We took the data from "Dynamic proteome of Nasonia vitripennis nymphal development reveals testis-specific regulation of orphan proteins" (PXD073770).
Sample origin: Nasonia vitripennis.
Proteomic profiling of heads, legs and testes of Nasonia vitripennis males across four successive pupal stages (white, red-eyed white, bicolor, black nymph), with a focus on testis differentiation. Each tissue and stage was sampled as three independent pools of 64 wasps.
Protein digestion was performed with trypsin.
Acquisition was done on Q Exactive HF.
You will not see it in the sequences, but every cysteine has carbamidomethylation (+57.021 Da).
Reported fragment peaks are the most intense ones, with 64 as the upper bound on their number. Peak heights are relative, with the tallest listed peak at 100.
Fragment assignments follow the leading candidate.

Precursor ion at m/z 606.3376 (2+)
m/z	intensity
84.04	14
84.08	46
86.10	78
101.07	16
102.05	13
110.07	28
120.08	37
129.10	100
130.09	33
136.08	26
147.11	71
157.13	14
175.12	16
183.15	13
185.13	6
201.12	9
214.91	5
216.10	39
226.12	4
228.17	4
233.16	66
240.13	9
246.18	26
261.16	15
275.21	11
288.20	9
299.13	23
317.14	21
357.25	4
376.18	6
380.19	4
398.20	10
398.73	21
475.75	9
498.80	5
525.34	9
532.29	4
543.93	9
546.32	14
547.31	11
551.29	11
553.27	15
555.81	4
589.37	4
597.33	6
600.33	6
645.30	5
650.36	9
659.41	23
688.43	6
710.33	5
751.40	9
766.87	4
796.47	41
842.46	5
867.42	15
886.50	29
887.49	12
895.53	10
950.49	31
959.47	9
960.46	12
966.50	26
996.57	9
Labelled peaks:
- 129.10: y1-H2O
- 86.10: imm L/I
- 147.11: y1
- 84.08: imm K-NH3
- 796.47: y7
- 216.10: b2
- 130.09: y1-NH3
- 110.07: imm H
- 246.18: y2
- 966.50: b9
- 659.41: y6
- 299.13: b3-H2O
- 398.73: y7(2+)
- 317.14: b3
- 867.42: b8
- 553.27: b5
- 546.32: y5
- 895.53: y8
- 398.20: b4-H2O
- 996.57: y9
- 201.12: internal TV
- 597.33: precursor-H2O(2+)
- 498.80: y9(2+)
- 555.81: y10(2+)
- 228.17: y2-H2O
Likeliest peptide: TNTVHLSNVVK
Conf.: 0.90
Modified residues: none; Calculated monoisotopic mass: 1210.6670 Da; Precursor error: -5.2 ppm; Explained intensity: 58%; Backbone bonds with an ion: 9 of 10; From protein: Putative alpha-L-fucosidase (100121222, A0A7M7LJH5); Protein's organism: Nasonia vitripennis; Measured neutral mass: 1210.661 Da; Residues the ladder does not order: S7-N8